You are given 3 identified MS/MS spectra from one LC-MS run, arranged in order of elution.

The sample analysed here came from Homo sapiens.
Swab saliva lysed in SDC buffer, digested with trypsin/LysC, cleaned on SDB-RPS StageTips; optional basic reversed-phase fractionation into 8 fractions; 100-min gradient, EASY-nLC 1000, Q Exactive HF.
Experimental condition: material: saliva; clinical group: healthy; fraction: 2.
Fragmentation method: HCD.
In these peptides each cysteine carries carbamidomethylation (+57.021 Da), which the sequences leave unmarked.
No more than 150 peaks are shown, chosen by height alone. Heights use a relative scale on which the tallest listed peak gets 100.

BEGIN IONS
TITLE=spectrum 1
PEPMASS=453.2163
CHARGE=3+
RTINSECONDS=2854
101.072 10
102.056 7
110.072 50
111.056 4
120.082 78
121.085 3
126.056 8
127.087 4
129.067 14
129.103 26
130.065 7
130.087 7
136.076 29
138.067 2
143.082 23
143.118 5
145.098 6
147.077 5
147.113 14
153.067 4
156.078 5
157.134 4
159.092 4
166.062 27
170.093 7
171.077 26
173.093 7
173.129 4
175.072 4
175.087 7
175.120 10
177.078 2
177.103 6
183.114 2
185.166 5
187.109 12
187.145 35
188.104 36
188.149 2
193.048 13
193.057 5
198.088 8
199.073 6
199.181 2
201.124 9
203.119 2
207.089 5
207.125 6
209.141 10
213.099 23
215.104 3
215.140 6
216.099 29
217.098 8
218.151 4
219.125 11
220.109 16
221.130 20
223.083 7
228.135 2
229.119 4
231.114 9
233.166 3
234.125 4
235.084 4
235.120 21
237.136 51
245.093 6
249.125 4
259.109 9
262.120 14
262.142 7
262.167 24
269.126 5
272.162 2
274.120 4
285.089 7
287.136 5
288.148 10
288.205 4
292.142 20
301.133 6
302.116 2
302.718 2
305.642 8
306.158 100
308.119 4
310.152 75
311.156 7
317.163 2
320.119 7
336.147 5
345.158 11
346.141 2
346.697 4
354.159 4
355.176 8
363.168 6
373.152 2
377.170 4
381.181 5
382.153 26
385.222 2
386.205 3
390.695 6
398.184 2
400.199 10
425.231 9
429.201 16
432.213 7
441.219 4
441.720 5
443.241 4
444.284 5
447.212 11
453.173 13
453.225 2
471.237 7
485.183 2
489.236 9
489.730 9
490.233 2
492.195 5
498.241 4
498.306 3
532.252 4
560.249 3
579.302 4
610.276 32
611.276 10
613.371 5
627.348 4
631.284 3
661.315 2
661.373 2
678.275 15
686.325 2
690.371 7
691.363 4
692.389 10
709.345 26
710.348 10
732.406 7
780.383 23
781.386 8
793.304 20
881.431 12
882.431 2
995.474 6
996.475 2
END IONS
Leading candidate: NTFNTAVYHPHG
Confidence: near certain
Not ruled out: none
Observed mass: 1356.627 Da
Order taken from the database: N1-T2, H11-G12
Ions assigned: 110.07 H immonium, 120.08 F immonium, 121.09 F immonium M+1, 136.08 Y immonium, 188.10 a2, 198.09 b2-H2O, 199.07 b2-NH3, 213.10 y2, 216.10 b2, 269.13 int(NTA-H2O), 272.16 int(TAV), 287.14 int(NTA), 292.14 y3-H2O, 305.64 y5++, 310.15 y3, 311.16 y3 M+1, 345.16 b3-H2O, 346.14 b3-NH3, 355.18 y6++, 363.17 b3, 386.21 int(NTAV), 390.70 y7++, 398.18 int(YHP), 400.20 int(VYH), 429.20 y4-H2O, 432.21 y8-H2O++, 441.22 y8++, 447.21 y4, 471.24 int(AVYH), 489.24 y9-H2O++, 489.73 y9-NH3++, 490.23 y9-NH3++ M+1, 498.24 y9++, 560.25 b5-H2O, 610.28 y5, 611.28 y5 M+1, 631.28 b6-H2O, 709.35 y6, 710.35 y6 M+1, 780.38 y7, 781.39 y7 M+1, 881.43 y8, 882.43 y8 M+1, 995.47 y9, 996.48 y9 M+1

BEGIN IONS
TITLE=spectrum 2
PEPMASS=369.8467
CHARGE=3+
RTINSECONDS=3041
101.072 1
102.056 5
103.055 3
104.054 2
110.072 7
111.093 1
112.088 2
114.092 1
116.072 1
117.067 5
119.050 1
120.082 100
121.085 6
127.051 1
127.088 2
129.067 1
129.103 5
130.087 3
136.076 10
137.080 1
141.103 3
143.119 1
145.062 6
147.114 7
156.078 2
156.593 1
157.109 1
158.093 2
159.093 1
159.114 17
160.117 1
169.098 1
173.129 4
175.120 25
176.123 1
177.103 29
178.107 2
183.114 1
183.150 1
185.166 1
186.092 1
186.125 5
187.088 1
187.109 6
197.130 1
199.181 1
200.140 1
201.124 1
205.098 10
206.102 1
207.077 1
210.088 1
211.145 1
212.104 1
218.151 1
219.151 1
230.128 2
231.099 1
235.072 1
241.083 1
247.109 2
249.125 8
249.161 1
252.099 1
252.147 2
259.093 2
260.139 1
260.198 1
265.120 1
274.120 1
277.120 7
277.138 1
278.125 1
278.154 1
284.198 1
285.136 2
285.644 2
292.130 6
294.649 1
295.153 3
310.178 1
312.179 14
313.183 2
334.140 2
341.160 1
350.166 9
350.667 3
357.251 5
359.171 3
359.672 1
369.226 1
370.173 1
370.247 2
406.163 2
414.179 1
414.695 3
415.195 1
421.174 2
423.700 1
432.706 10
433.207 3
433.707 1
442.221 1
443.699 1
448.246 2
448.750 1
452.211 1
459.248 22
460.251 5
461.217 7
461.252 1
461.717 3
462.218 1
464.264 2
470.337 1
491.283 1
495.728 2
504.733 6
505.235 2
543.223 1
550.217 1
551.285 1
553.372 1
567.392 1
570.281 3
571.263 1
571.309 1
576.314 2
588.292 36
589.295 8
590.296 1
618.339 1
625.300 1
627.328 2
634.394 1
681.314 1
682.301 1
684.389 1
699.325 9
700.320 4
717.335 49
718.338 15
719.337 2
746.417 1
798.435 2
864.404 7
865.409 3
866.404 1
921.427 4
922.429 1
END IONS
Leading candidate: VSGFEEFHR
Confidence: near certain
Not ruled out: none
Observed mass: 1106.518 Da
Order taken from the database: none
Ions assigned: 102.06 E immonium, 110.07 H immonium, 112.09 R-NH3 immonium, 117.07 int(SG-CO), 120.08 F immonium, 121.09 F immonium M+1, 127.05 int(SG-H2O), 145.06 int(SG), 156.59 y2++, 157.11 y1-H2O, 158.09 y1-NH3, 159.11 a2, 160.12 a2 M+1, 169.10 b2-H2O, 175.12 y1, 176.12 y1 M+1, 177.10 int(GF-CO), 178.11 int(GF-CO) M+1, 187.11 b2, 205.10 int(GF), 206.10 int(GF) M+1, 230.13 y3++, 231.10 int(EE-CO), 241.08 int(EE-H2O), 249.13 int(FE-CO), 259.09 int(EE), 274.12 int(SGF-H2O), 277.12 int(FE), 278.13 int(FE) M+1, 285.14 int(FH), 285.64 y4-H2O++, 292.13 int(SGF), 294.65 y4++, 295.15 y2-NH3, 312.18 y2, 313.18 y2 M+1, 334.14 int(GFE), 350.17 y5-H2O++, 350.67 y5-H2O++ M+1, 359.17 y5++, 359.67 y5++ M+1, 406.16 int(FEE), 414.18 int(EFH), 421.17 int(SGFE), 423.70 y6-H2O++, 432.71 y6++, 433.21 y6++ M+1, 433.71 y6++ M+2, 442.22 y3-NH3, 452.21 y7-H2O++, 459.25 y3, 460.25 y3 M+1, 461.22 y7++, 461.25 y3 M+2, 461.72 y7++ M+1, 462.22 y7++ M+2, 495.73 y8-H2O++, 504.73 y8++, 505.24 y8++ M+1, 543.22 int(EEFH), 570.28 y4-H2O, 571.26 y4-NH3, 588.29 y4, 589.30 y4 M+1, 590.30 y4 M+2, 699.33 y5-H2O, 717.34 y5, 718.34 y5 M+1, 719.34 y5 M+2, 864.40 y6, 865.41 y6 M+1, 921.43 y7, 922.43 y7 M+1

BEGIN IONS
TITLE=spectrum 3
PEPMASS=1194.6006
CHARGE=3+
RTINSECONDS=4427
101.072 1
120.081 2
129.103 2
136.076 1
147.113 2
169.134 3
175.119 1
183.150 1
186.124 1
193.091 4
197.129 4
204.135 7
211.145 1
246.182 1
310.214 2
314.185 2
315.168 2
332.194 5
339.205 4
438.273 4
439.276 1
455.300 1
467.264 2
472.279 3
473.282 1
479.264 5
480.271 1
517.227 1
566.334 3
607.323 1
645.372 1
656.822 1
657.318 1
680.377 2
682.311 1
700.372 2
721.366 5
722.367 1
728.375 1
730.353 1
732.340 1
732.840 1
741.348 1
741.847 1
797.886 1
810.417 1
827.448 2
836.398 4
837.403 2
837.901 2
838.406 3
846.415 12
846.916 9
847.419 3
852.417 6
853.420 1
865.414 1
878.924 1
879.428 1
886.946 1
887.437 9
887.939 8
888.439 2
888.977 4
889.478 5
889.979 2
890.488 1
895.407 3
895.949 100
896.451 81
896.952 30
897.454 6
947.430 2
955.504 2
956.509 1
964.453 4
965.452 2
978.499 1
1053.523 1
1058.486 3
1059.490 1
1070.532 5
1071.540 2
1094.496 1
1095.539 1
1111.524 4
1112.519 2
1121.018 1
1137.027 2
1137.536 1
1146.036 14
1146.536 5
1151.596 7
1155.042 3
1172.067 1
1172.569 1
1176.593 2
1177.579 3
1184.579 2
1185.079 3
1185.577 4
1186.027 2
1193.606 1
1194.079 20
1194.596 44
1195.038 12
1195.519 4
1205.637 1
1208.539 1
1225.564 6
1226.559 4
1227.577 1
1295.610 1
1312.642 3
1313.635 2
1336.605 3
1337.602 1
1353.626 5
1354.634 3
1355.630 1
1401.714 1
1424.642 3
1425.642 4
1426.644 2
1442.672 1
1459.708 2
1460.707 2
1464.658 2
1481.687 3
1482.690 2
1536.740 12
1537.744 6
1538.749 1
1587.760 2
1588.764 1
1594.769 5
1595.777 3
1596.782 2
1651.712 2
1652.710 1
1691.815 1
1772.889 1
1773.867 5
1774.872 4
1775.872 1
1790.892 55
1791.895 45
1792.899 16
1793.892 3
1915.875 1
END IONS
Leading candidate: (+42.01)-QAQDSTSDLIPAPPLSKVPLQQNFQDNQFQGK
Confidence: very likely
Not ruled out: none
Observed mass: 3580.780 Da
Order taken from the database: Q1-K17
Ions assigned: 101.07 Q immonium, 120.08 F immonium, 129.10 y1-H2O, 147.11 y1, 169.13 int(VP-CO), 183.15 int(IP-CO), 186.12 y2-H2O, 197.13 int(VP), 204.14 y2, 211.15 int(IP), 310.21 int(VPL), 314.19 y3-H2O, 315.17 y3-NH3, 332.19 y3, 339.21 int(PLQ), 438.27 int(VPLQ), 439.28 int(VPLQ) M+1, 467.26 int(PLQQ), 479.26 y4, 480.27 y4 M+1, 607.32 y5, 721.37 y6, 722.37 y6 M+1, 728.38 int(PLQQNF), 732.34 y12-H2O++, 732.84 y12-NH3++, 741.35 y12++, 741.85 y12++ M+1, 797.89 y13++, 836.40 y7, 837.40 y7 M+1, 846.42 y14++, 846.92 y14++ M+1, 847.42 y14++ M+2, 886.95 y15-H2O++, 887.44 y15-NH3++, 887.94 y15-NH3++ M+1, 888.44 y15-NH3++ M+2, 895.95 y15++, 896.45 y15++ M+1, 896.95 y15++ M+2, 897.45 y15++ M+3, 947.43 y8-NH3, 964.45 y8, 965.45 y8 M+1, 1094.50 y9-NH3, 1111.52 y9, 1112.52 y9 M+1, 1208.54 y10-NH3, 1225.56 y10, 1226.56 y10 M+1, 1336.61 y11-NH3, 1337.60 y11-NH3 M+1, 1353.63 y11, 1354.63 y11 M+1, 1355.63 y11 M+2, 1464.66 y12-NH3, 1481.69 y12, 1482.69 y12 M+1, 1594.77 y13, 1595.78 y13 M+1, 1596.78 y13 M+2, 1691.82 y14, 1772.89 y15-H2O, 1773.87 y15-NH3, 1774.87 y15-NH3 M+1, 1775.87 y15-NH3 M+2, 1790.89 y15, 1791.90 y15 M+1, 1792.90 y15 M+2, 1793.89 y15 M+3